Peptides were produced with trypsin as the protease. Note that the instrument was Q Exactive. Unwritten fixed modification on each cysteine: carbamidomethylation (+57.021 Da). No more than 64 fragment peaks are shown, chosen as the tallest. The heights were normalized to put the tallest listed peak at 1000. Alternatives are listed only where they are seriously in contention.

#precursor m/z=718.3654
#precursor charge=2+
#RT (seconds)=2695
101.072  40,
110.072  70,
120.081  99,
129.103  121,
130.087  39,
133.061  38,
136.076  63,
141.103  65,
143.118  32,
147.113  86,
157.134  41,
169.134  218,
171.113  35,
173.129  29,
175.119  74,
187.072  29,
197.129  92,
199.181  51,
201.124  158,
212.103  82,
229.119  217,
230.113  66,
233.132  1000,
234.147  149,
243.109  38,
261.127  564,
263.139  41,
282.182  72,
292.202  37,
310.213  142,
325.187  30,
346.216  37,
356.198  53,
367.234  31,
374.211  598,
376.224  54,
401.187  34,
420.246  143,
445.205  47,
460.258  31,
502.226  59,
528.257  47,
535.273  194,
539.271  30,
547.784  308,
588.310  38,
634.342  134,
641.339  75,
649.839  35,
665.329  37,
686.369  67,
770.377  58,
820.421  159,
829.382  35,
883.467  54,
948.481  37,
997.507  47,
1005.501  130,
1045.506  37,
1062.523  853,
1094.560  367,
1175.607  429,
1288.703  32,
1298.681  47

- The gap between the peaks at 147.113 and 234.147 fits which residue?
  Difference 87.034, in line with serine (S) (residue mass 87.032).

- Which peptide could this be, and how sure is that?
  M(ox)LIGGQWVDSVSK
Est. probability: 99%

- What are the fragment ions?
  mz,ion
101.072,immonium Q
129.103,y1-H2O
130.087,y1-NH3
143.118,internal IG-CO
147.113,y1
171.113,internal IG
197.129,b2-CH4SO
233.132,a2
234.147,y2
243.109,internal GGQ
261.127,b2
310.213,b3-CH4SO
346.216,a3
356.198,b3-H2O
367.234,b4-CH4SO
374.211,b3
401.187,internal WVD
420.246,y4
535.273,y5
588.310,y11++
634.342,y6
686.369,prec-CH4SO++
820.421,y7
948.481,y8
1005.501,y9
1045.506,y10-NH3
1062.523,y10
1175.607,y11

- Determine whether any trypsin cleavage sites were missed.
  None were missed.